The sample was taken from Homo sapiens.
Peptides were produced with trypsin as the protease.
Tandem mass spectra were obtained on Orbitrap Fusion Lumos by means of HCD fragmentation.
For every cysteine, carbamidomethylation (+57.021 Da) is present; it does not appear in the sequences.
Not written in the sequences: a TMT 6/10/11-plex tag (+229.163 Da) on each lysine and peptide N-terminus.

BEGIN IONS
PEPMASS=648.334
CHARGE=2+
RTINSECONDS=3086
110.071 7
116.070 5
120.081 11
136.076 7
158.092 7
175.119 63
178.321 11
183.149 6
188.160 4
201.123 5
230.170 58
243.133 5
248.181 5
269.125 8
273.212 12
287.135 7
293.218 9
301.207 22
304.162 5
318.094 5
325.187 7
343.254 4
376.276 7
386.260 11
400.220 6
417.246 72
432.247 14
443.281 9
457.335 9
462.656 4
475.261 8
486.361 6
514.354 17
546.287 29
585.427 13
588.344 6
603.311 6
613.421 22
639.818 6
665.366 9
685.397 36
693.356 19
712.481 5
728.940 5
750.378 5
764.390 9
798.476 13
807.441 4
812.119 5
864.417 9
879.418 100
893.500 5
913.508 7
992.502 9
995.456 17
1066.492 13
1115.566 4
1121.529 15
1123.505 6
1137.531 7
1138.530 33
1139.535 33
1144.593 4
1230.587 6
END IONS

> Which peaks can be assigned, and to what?
175.119 → y1 +R
304.162 → y2 +E
417.246 → y3 +I
603.311 → y5 +AD
750.378 → y6 +F
864.417 → y7 +N
995.456 → y8 +M
301.207 → b1 +A
432.247 → b2 +M
546.287 → b3 +N
693.356 → b4 +F
764.390 → b5 +A
879.418 → b6 +D
992.502 → b7 +I
1121.529 → b8 +E
158.092 → y1-NH3
287.135 → y2-NH3
400.220 → y3-NH3
273.212 → a1
665.366 → a4
639.818 → p-NH3(2+)
243.133 → internal IE
120.081 → immonium F
230.170 → cleaved tag

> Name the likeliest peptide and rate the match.
AMNFADIER
How sure: confident

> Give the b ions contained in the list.
b1, b2, b3, b4, b5, b6, b7 and b8.

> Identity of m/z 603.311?
Identity of m/z 603.311: y5 - the last 5 residues (ADIER), charge 1+.